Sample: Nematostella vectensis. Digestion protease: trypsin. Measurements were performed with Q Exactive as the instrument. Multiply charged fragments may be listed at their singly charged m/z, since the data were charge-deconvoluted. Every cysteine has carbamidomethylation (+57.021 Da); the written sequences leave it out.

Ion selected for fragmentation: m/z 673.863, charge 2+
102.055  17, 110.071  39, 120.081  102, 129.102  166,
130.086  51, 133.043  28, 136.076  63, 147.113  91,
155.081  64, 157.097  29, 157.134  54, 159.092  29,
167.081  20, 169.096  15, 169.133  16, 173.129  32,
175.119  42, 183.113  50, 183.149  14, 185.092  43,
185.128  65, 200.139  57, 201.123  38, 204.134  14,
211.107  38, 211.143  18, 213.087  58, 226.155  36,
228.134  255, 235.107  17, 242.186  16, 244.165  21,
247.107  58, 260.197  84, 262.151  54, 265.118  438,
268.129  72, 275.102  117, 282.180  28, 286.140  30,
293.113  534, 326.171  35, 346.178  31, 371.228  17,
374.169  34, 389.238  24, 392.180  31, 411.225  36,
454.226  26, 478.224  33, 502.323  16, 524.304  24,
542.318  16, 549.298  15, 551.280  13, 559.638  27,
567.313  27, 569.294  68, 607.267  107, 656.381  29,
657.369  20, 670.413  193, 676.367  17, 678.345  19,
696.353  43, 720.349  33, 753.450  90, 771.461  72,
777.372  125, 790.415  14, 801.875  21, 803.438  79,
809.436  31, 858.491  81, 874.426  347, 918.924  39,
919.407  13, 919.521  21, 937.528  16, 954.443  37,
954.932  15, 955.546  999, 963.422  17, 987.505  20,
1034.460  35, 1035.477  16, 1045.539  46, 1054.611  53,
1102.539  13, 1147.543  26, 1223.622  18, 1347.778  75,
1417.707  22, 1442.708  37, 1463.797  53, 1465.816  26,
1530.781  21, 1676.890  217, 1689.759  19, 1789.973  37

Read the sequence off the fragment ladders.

Given a precursor m/z of 673.863 and a charge of 2+, the neutral mass equals 1345.711 Da.

y ions read from the C-terminal end; the starting point is water plus a proton (19.018):
y1 147.113: +128.095 = K
y2 260.197: +113.084 = L/I
y3 389.238: +129.041 = E
y4 502.323: +113.085 = L/I
y6 670.413: +168.090 = a gap (could be A + P, in either order)
y7 771.461: +101.048 = T
y8 858.491: +87.030 = S
y9 955.546: +97.055 = P
y10 1054.611: +99.065 = V
Mass difference, last y ion to MH+: 292.11 = a gap (could be E + Y, in either order)

b ladder, starting at 1.007 for a proton, read from the N-terminus:
b2 293.113: +292.106 = a gap (could be E + Y, in either order)
b3 392.180: +99.067 = V

Putting the steps together: (292.106 Da)VPST(168.090 Da)LELK. This is not a full sequence. Mass does not tell L from I, so L stands for either.

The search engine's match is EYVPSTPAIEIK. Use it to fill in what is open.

- EY: calculated 292.106, observed 292.106
- PA: calculated 168.090, observed 168.090
Peptide mass: 1345.713 Da (calculated).

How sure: near certain, 99%
Annotation: a1 (102.055), y1-H2O (129.102), y1-NH3 (130.086), imm Y (136.076), y1 (147.113), internal PS-CO (157.097), internal AI-CO (157.134), internal PS-H2O (167.081), internal PA (169.096), internal PS (185.092), internal AI (185.128), y2-H2O (242.186), y2 (260.197), a2 (265.118), internal PST-H2O (268.129), b2-H2O (275.102), internal PAI (282.180), internal PST (286.140), b2 (293.113), y3-H2O (371.228), b3-H2O (374.169), y3 (389.238), b3 (392.180), internal PAIE (411.225), internal PSTPA (454.226), y4 (502.323), internal PAIEI (524.304), internal PSTPAI (567.313), y6 (670.413), y7-H2O (753.450), y7 (771.461), y8 (858.491), y9-H2O (937.528), y9 (955.546), y10 (1054.611)